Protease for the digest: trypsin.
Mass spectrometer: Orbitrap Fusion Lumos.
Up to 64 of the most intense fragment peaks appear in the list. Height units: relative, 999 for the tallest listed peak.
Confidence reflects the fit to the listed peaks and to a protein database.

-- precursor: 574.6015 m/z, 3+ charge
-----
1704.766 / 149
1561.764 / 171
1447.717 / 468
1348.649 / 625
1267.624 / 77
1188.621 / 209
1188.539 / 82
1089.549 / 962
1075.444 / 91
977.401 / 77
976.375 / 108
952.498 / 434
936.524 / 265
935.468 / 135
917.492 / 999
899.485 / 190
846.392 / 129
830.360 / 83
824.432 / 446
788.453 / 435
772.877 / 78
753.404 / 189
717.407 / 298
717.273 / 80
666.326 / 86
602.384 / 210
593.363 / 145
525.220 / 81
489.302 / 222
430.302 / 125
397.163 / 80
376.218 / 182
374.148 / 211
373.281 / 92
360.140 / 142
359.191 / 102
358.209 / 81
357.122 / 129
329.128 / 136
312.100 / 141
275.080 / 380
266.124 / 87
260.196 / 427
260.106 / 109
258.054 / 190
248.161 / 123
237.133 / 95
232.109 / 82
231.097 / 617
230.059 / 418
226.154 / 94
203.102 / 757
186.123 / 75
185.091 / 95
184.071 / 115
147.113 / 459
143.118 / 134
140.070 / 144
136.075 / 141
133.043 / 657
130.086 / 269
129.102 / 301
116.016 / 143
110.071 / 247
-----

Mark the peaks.
ion	m/z
y1	147.113
y2	260.196
y3	373.281
y4	430.302
y5	593.363
y7	824.432
y8	952.498
y9	1089.549
y10	1188.621
y11	1348.649
y12	1447.717
y13	1561.764
b2	275.080
b3	374.148
y1-H2O	129.102
y1-NH3	130.086
y8-NH3	935.468
y13-NH3^2+	772.877
b2-NH3	258.054
b3-NH3	357.122
a1	133.043
internal-VC(+57.02)-CO	232.109
internal-VH	237.133
internal-VC(+57.02)	260.106
internal-HQ	266.124
internal-C(+57.02)VH	397.163
internal-C(+57.02)VHQ	525.220
imm. H	110.071
imm. Y	136.075

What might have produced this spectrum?
#1 C(+57.02)NVC(+57.02)VHQAC(+57.02)YGILK 99%

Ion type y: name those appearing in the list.
y1, y2, y3, y4, y5, y7, y8, y9, y10, y11, y12 and y13.

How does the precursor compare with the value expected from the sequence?
By calculation the m/z is 574.6022, which means an error of -1.2 ppm.

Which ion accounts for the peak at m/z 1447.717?
You are looking at y12 at m/z 1447.717, which corresponds to the last 12 residues (VCVHQACYGILK), charge 1+.

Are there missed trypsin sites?
No missed sites.